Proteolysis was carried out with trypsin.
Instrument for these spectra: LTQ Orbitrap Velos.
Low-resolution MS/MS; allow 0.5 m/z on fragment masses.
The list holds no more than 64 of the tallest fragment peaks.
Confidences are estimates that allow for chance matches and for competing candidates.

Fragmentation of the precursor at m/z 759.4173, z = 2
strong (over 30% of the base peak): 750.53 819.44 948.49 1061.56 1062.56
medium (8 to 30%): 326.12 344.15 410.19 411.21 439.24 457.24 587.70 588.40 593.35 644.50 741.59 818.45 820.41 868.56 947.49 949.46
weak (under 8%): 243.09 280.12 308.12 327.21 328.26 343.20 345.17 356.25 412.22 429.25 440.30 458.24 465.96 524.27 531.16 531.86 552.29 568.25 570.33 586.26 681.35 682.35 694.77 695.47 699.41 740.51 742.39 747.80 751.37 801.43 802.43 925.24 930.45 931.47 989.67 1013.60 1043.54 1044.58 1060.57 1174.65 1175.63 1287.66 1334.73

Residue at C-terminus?
Arginine, R.

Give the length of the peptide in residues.
It has 13 residues.

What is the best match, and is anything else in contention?
ETLIIEPEK[+8.0142]NASR[+10.0083]
Confidence in the match: firm, 99%

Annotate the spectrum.
b3-H2O or y3-NH3 = 326.12; y3 = 343.20; b3 = 344.15; y7²⁺ = 410.19; a4 = 429.25; b4-H2O or y4-H2O = 439.24; y4 or b4 = 457.24; b5-H2O = 552.29; b5 = 570.33; y10²⁺ = 587.70; y5 = 593.35; y11²⁺ = 644.50; b6-H2O = 681.35; b6-H2O 13C = 682.35; b6 = 699.41; precursor-H2O²⁺ = 750.53; y7-H2O = 801.43; y7 = 819.44; y7 13C = 820.41; y8-H2O = 930.45; y8 = 948.49; y8 13C = 949.46; y9 = 1061.56; y9 13C = 1062.56; y10 = 1174.65; b10 = 1175.63

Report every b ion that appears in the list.
b3, b5, b6 and b10.